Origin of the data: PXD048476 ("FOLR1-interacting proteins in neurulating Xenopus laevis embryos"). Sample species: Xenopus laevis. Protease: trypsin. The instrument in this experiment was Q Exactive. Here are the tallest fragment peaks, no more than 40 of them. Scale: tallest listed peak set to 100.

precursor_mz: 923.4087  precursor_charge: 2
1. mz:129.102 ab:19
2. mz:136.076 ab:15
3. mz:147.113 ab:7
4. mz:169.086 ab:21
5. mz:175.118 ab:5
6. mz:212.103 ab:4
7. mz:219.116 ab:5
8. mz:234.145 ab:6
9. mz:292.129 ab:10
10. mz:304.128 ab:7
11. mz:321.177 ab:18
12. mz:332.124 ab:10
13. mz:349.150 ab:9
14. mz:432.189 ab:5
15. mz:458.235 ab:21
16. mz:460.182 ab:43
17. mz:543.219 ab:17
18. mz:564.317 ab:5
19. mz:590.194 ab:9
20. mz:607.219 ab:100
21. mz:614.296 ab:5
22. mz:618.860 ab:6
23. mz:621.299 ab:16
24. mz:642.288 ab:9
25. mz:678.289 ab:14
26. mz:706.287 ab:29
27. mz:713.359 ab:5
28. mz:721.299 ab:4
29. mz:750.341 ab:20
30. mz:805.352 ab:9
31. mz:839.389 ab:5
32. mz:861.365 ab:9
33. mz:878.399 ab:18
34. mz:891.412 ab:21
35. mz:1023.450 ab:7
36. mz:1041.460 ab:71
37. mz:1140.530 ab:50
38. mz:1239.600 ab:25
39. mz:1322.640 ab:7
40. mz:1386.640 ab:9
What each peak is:
129.102 y1-H2O
136.076 Y immonium
147.113 y1
234.145 y2
292.129 int. YQ
304.128 a3
321.177 y3
332.124 b3
349.150 int. GYQ
432.189 a4
458.235 y4
460.182 b4
543.219 b5-CH4SO
590.194 b5-NH3
607.219 b5
621.299 y5
642.288 b6-CH4SO
678.289 a6
706.287 b6
750.341 y6
805.352 b7
839.389 y13++
878.399 y7
891.412 precursor-CH4SO++
1023.450 y8-H2O
1041.460 y8
1140.530 y9
1239.600 y10
1322.640 y11-CH4SO
1386.640 y11
Rank 1: [Gln->pyro-Glu]-QGYQM[Oxidation]VVYQEYHSSK
Match probability: 99%
Other candidates: none found
Mods: cyclisation to pyroglutamate on the N-terminus and oxidation on M5; Molecular formula: C82H116N20O27S; Calculated monoisotopic mass: 1844.8040 Da; Explained intensity: 90%; Residues whose order the peaks leave open: Q1-G2